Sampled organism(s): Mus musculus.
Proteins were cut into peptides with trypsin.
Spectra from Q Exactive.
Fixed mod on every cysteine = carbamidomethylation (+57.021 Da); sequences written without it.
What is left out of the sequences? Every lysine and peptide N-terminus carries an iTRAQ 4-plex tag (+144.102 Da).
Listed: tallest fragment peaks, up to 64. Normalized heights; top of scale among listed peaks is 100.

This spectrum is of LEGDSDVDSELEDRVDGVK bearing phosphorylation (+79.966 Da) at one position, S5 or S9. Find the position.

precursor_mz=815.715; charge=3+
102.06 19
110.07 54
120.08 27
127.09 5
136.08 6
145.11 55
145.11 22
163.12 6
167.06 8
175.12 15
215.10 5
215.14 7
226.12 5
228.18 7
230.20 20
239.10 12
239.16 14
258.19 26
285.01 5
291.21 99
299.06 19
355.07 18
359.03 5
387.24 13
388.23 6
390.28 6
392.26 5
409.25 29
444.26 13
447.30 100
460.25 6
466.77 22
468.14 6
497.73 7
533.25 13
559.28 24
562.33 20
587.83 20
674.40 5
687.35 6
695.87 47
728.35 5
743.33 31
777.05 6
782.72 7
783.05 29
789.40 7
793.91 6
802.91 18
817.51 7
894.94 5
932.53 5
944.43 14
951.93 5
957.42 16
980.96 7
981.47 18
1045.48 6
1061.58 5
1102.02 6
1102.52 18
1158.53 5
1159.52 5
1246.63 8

Placement on S5 fits y11++ at 695.87 and y13++ at 802.91; placement on S9 does not. S5 is the modified position, so the peptide reads LEGDS[Phospho]DVDSELEDRVDGVK.

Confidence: 99%
Fragment annotation:
102.06 imm. E
145.11 intact tag
215.10 internal-DV
230.20 a1
258.19 b1
291.21 y1
387.24 b2
390.28 y2
409.25 y6++
444.26 b3
447.30 y3
466.77 y7++
559.28 b4
562.33 y4
587.83 y9++
687.35 y11-NH3++
695.87 y11++
743.33 b6-H3PO4
783.05 precursor-H3PO4+++
793.91 y13-H2O++
802.91 y13++
817.51 y6
894.94 y15-H3PO4++
932.53 y7
957.42 b8-H3PO4
980.96 y17-H3PO4++
1045.48 y18-H3PO4++
1061.58 y8